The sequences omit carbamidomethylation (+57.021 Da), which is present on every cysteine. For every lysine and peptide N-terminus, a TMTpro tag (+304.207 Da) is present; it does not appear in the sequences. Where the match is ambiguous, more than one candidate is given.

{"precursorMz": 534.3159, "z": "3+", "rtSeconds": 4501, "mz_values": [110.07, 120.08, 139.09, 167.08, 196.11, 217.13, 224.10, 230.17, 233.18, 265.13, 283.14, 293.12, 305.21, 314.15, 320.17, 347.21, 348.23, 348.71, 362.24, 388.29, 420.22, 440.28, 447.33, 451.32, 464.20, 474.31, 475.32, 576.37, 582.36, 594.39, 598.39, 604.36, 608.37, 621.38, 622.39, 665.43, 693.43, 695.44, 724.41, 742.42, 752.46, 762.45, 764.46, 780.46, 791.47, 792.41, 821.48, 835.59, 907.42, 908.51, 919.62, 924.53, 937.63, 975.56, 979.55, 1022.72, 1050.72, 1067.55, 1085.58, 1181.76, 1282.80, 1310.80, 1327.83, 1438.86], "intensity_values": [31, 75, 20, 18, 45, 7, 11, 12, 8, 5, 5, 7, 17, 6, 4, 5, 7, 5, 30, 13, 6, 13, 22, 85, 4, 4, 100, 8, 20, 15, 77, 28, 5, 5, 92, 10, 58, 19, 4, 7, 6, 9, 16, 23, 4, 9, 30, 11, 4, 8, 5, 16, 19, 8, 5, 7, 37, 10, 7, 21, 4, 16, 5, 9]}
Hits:
1) GIFASGS[Dehydrated]PFK (90%)
PTMs: dehydration on S7
Molecular formula: C64[13C]14H119N13[15N]4O18
Calculated monoisotopic mass: 1599.9270 Da
Share of listed intensity explained: 63%
Cleavages seen: 9 of 9
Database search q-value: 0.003
Order taken from the database: none
Explained peaks: 120.08 [immonium F] | 139.09 [int S[Dehydrated]P-CO] | 167.08 [int S[Dehydrated]P] | 224.10 [int GS[Dehydrated]P] | 305.21 [cleaved tag] | 314.15 [int S[Dehydrated]PF] | 348.23 [y(3)++] | 362.24 [b(1)] | 447.33 [a(2)] | 451.32 [y(1)] | 475.32 [b(2)] | 594.39 [a(3)] | 598.39 [y(2)] | 622.39 [b(3)] | 665.43 [a(4)] | 693.43 [b(4)] | 695.44 [y(3)] | 752.46 [a(5)] | 762.45 [b(5)-H2O] | 764.46 [y(4)] | 780.46 [b(5)] | 821.48 [y(5)] | 908.51 [y(6)] | 979.55 [y(7)]

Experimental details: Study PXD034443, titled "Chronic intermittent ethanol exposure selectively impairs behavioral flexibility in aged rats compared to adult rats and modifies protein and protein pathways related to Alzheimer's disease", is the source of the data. Sample from Rattus norvegicus. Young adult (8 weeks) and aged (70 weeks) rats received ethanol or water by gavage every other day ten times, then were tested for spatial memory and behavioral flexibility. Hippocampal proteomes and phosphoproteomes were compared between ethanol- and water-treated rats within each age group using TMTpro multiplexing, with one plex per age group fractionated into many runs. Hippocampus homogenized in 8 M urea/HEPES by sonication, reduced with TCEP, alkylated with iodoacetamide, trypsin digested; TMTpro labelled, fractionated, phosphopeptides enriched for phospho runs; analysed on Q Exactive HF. Experimental condition: material: hippocampus; time: aged (70 weeks old at start); tmt mix: ethanol gavage and water gavage rats; fraction: 22. Proteins were proteolysed with trypsin. The measurements were made on Q Exactive HF.